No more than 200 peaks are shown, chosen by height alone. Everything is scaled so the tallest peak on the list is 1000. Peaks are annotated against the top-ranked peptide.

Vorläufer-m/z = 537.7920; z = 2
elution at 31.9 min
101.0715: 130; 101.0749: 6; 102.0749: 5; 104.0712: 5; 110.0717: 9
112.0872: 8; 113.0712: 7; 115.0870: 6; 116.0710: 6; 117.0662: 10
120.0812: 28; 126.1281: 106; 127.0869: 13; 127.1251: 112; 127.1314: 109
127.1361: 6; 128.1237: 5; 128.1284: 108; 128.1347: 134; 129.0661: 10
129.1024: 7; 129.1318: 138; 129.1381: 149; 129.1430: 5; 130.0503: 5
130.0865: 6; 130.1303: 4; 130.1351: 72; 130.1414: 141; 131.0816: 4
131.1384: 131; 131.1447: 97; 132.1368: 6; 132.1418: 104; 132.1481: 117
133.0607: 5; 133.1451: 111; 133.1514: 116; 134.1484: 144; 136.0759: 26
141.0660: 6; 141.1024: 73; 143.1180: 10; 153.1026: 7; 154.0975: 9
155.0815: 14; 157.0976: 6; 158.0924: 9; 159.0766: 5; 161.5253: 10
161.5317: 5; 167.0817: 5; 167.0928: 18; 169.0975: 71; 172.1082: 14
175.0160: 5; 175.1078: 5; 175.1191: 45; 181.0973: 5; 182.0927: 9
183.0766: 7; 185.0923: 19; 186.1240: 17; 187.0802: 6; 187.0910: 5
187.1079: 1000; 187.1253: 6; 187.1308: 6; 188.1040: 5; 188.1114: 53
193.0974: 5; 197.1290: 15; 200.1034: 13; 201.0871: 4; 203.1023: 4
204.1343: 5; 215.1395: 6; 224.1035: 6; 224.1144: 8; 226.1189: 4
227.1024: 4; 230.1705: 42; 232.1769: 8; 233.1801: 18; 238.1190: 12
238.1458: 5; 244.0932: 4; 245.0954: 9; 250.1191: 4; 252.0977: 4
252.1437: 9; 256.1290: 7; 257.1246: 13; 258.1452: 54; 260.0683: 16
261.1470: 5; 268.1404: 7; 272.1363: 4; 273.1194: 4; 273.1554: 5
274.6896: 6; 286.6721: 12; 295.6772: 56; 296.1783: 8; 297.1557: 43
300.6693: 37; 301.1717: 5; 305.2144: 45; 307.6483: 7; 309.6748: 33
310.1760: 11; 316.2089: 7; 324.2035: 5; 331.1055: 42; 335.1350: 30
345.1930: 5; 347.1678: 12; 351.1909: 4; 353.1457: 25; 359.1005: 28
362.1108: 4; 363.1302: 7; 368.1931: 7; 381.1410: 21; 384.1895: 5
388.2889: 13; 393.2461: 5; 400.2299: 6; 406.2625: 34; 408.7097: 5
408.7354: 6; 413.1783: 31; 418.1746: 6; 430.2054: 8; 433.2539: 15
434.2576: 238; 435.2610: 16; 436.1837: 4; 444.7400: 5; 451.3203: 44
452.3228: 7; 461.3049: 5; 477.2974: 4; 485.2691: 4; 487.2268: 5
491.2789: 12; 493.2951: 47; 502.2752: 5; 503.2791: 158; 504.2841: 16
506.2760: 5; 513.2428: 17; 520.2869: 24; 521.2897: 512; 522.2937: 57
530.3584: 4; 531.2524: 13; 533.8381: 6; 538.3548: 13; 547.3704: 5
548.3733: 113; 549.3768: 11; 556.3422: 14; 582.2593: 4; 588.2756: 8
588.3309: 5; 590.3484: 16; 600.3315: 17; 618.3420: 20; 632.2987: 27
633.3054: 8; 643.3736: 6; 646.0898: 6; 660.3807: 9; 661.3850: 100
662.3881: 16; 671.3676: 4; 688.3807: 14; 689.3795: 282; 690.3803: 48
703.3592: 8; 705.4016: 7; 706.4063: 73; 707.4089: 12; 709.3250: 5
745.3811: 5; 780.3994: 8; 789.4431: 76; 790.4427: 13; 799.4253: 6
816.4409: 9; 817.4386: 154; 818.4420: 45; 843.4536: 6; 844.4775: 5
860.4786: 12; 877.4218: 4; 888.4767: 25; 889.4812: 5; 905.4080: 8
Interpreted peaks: 187.1079 (y2 +PA), 258.1452 (y3 +A), 434.2576 (b1 +[TMTpro]-E), 521.2897 (b2 +S), 618.3420 (b3 +P), 689.3795 (b4 +A), 817.4386 (b5 +Q), 888.4767 (b6 +A), 169.0975 (y2-H2O), 368.1931 (y4-H2O), 503.2791 (b2-H2O), 600.3315 (b3-H2O), 671.3676 (b4-H2O), 799.4253 (b5-H2O), 406.2625 (a1), 493.2951 (a2), 590.3484 (a3), 661.3850 (a4), 789.4431 (a5), 860.4786 (a6), 157.0976 (internal SP-CO), 167.0817 (internal SP-H2O), 172.1082 (internal AQ-CO), 185.0923 (internal SP), 200.1034 (internal AQ), 238.1190 (internal SPA-H2O), 256.1290 (internal SPA), 297.1557 (internal PAQ), 384.1895 (internal SPAQ), 101.0715 (immonium Q), 305.2144 (cleaved tag), 126.1281 (reporter ion), 127.1251 (reporter ion), 127.1314 (reporter ion), 127.1361 (reporter ion), 128.1237 (reporter ion), 128.1284 (reporter ion), 128.1347 (reporter ion), 129.1318 (reporter ion), 129.1381 (reporter ion), 129.1430 (reporter ion), 130.1303 (reporter ion), 130.1351 (reporter ion), 130.1414 (reporter ion), 131.1384 (reporter ion), 131.1447 (reporter ion), 132.1368 (reporter ion), 132.1418 (reporter ion), 132.1481 (reporter ion), 133.1451 (reporter ion), 133.1514 (reporter ion), 134.1484 (reporter ion), 102.0749 (immonium Q isotope), 435.2610 (b1 isotope), 504.2841 (b2-H2O isotope), 522.2937 (b2 isotope), 662.3881 (a4 isotope), 690.3803 (b4 isotope), 790.4427 (a5 isotope), 818.4420 (b5 isotope), 889.4812 (b6 isotope)
Match: [TMTpro]-ESPAQAPA
Estimated confidence: high
Close rivals: none
Elemental formula: C40[13C]7H76N10[15N]2O16 | Theoretical neutral mass: 1073.5678 Da | Share of listed intensity explained: 75% | Bond coverage: 6 of 7 | Species: Homo sapiens | Order taken from the database: P7-A8

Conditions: Derived from Homo sapiens. Time-resolved IMPRINTS-CETSA was used to profile changes in protein thermal stability and abundance in HEK293 cells treated with urolithin. Cells from three biological replicates treated with DMSO or urolithin for 30 min, 2 h, 6 h and 12 h were heated and multiplexed with TMT16 labels, and each multiplex was fractionated before LC-MS. Conditions of this sample: strain: HEK293; material: cells; fraction: 18. Cleavage enzyme: trypsin. The instrument was Q Exactive, and the fragmentation method was HCD.